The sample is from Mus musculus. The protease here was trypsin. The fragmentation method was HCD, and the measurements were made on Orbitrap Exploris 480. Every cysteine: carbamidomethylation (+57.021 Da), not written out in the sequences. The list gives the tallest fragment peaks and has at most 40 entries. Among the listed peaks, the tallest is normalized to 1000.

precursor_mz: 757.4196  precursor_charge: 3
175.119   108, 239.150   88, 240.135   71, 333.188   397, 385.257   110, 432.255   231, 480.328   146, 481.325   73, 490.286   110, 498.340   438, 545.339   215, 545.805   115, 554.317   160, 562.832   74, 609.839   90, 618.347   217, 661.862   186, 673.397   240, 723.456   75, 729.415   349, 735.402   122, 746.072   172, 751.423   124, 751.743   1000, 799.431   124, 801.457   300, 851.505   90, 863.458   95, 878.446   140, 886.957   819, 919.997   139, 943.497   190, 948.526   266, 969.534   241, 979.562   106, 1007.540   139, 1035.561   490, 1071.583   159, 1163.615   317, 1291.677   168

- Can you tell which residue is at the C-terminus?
  Arginine, R.

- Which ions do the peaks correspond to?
  175.12 (y1), 333.19 (y3), 432.26 (y4), 545.34 (y5), 673.40 (y6), 801.46 (y7), 948.53 (y8), 1035.56 (y9), 1163.62 (y10), 1291.68 (y11), 886.96 (y15++), 943.50 (y16++), 1007.54 (y17++), 1071.58 (y18++), 385.26 (b3), 498.34 (b4), 723.46 (b6), 851.51 (b7), 979.56 (b8), 490.29 (b8++), 554.32 (b9++), 618.35 (b10++), 661.86 (b11++), 735.40 (b12++), 799.43 (b13++), 863.46 (b14++), 920.00 (b15++), 969.53 (b16++), 878.45 (y15-NH3++), 239.15 (b2-H2O), 240.14 (b2-NH3), 480.33 (b4-H2O), 545.81 (b9-NH3++), 609.84 (b10-NH3++), 751.42 (parent-H2O+++), 751.74 (parent-NH3+++)

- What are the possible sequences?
  KQKLPQQQQQSFQQLVSAR [0.99]

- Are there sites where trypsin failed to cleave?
  The sequence shows 2: after K1 and K3.

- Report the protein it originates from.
  Prospero homeobox protein 1 (Prox1, P48437), residues 210 to 228.

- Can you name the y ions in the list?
  y1, y3, y4, y5, y6, y7, y8, y9, y10, y11, y15, y16, y17 and y18.

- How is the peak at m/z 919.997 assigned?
  The identity of the m/z 919.997 peak is b15++: the first 15 residues (KQKLPQQQQQSFQQL), charge 2+.